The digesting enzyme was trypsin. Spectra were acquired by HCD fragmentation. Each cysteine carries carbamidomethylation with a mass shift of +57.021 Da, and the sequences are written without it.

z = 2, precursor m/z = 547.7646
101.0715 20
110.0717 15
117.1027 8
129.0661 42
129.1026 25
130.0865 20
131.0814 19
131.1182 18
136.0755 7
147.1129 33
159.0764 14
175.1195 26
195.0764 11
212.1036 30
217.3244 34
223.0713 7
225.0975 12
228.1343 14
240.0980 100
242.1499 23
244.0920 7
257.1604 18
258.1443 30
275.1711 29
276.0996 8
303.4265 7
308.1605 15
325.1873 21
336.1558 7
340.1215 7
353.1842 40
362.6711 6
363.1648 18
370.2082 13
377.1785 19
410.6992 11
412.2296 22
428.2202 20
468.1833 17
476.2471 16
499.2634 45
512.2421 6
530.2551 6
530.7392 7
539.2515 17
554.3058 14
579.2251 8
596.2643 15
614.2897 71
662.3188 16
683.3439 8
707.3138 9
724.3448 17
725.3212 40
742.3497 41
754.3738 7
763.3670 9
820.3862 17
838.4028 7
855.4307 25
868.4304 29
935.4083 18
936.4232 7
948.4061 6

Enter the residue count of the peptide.
A total of 9 residues.

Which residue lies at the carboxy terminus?
Lysine, written K.

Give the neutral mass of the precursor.
(m/z − 1.00728) × 2 = 1093.515 Da.

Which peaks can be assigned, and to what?
101.0715: Imm-Q; 110.0717: Imm-H; 129.1026: y_1-H2O; 130.0865: y_1-NH3; 147.1129: y_1; 212.1036: a_2; 223.0713: b_2-NH3; 225.0975: int(SH); 240.0980: b_2; 242.1499: int(QL); 244.0920: int(QD); 257.1604: y_2-H2O; 258.1443: y_2-NH3; 275.1711: y_2; 325.1873: a_3; 336.1558: b_3-NH3; 353.1842: b_3; 362.6711: y_6-H2O++; 363.1648: y_6-NH3++; 370.2082: int(QLQ); 412.2296: y_3; 428.2202: y_7++; 468.1833: int(QDSH); 499.2634: y_4; 539.2515: prec-NH3++; 596.2643: b_5; 614.2897: y_5; 724.3448: y_6-H2O; 725.3212: y_6-NH3; 742.3497: y_6; 838.4028: y_7-NH3; 855.4307: y_7; 948.4061: b_8

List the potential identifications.
- (-17.03)-QQLQDSHQK (0.99)

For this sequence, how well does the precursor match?
Error in ppm: -0.5 (calculated m/z 547.7649).

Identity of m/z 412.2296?
m/z 412.2296 represents y_3, namely the last 3 residues (HQK), charge 1+.

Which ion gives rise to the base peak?
Peak m/z 240.0980 -> b_2: the first 2 residues (QQ), charge 1+.